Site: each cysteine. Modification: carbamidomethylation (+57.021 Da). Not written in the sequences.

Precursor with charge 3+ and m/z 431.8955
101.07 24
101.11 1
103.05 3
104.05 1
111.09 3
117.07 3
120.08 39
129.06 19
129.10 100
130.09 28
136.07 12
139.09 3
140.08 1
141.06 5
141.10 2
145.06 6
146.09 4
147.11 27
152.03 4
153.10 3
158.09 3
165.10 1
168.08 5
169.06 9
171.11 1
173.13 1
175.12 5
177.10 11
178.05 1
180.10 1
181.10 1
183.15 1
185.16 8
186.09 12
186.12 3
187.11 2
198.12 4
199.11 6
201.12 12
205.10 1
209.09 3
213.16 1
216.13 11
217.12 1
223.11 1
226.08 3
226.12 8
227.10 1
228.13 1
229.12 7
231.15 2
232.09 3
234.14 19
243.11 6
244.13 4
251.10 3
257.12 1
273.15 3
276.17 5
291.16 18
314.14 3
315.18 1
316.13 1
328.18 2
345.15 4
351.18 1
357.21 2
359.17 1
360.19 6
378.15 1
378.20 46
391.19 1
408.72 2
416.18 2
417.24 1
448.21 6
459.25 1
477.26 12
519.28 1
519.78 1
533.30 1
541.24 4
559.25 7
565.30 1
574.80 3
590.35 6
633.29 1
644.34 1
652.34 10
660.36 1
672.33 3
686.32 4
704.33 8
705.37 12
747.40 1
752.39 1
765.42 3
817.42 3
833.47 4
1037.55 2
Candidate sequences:
  AGQGFKDLVSGSK - near certain
Modifications: none | Chemical formula: C56H92N16O19 | Monoisotopic mass: 1292.6725 Da | Bonds covered: 11 of 12 | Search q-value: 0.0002 | Taxon: Streptomyces coelicolor | Neutral mass: 1292.665 Da | Order not fixed by the main ion series: A1-G2
Ion assignments: a2 = 101.07, imm. K = 101.11, int(SG-CO) = 117.07, imm. F = 120.08, b2 = 129.06, y1-H2O = 129.10, y1-NH3 = 130.09, int(SG) = 145.06, y1 = 147.11, int(GQ-CO) = 158.09, int(GF-CO) = 177.10, int(LV-CO) = 185.16, int(GQ) = 186.09, int(VS) = 187.11, int(DL-CO) = 201.12, int(GF) = 205.10, int(LV) = 213.16, y2-H2O = 216.13, y2-NH3 = 217.12, int(DL) = 229.12, int(SGS) = 232.09, y2 = 234.14, int(GQG) = 243.11, int(KD) = 244.13, b3 = 257.12, y3-H2O = 273.15, int(FK) = 276.17, y3 = 291.16, b4 = 314.14, int(DLV) = 328.18, int(KDL) = 357.21, y4-H2O = 360.19, y4 = 378.20, int(FKD) = 391.19, y8-NH3^2+ = 408.72, y8^2+ = 417.24, int(GFKD) = 448.21, y5-H2O = 459.25, y5 = 477.26, y10^2+ = 519.28, y10^2+ isotope = 519.78, y11-NH3^2+ = 574.80, y6 = 590.35, b7-H2O = 686.32, b7 = 704.33, y7 = 705.37, b8 = 817.42, y8 = 833.47, y10 = 1037.55

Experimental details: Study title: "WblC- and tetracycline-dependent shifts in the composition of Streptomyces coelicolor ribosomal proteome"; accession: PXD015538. The sample under study is from Streptomyces coelicolor A3(2). The study tests whether the antibiotic-responsive transcription factor WblC (WhiB7) changes the protein composition of ribosomes during tetracycline stress in Streptomyces coelicolor. 70S ribosome fractions from untreated wild type, tetracycline-treated wild type and tetracycline-treated ΔwblC cells were compared by label-free quantitative proteomics. Conditions of this sample: strain: A3(2); material: 70S ribosome fraction; genotype: wild type; treatment: untreated. Enzyme used for proteolysis: trypsin. Fragment spectra were generated by HCD and measured on Q Exactive.